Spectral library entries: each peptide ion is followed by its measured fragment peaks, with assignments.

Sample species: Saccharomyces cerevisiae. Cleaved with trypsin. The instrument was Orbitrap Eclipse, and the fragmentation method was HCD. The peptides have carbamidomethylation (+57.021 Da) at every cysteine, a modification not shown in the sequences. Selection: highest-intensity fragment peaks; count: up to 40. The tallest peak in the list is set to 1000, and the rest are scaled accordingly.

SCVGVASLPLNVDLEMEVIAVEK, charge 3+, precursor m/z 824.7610
181.6387 <542> 183.1492 <183> 201.1229 <395>(internal SL) 229.1171 <296>(internal DL) 248.0685 <367>(b2)
276.1550 <353>(y2) 283.1436 <177> 325.1865 <554>(internal PLN) 358.1596 <332>(internal DLE) 404.1586 <244>(b4)
424.2533 <174>(internal PLNV) 446.2601 <708>(y4) 457.2277 <245>(internal VDLE) 503.2278 <336>(b5) 539.2808 <414>(internal PLNVD)
559.3453 <363>(y5) 574.2612 <199>(b6) 586.2773 <174> 658.4135 <277>(y6) 685.3279 <241>
756.3666 <525>(b8-H2O) 760.3556 <213> 774.3762 <276>(b8) 782.4066 <185> 787.4551 <352>(y7)
849.9370 <185> 850.4503 <349> 857.4803 <335> 858.4850 <431> 918.4948 <680>(y8)
973.4913 <180> 1041.5092 <165> 1047.5377 <584>(y9) 1160.6193 <369>(y10) 1161.5469 <387>
1162.5255 <166> 1275.6398 <1000>(y11) 1320.5802 <178> 1374.7026 <207>(y12) 1488.7677 <207>(y13)
Confidence in the match: 99%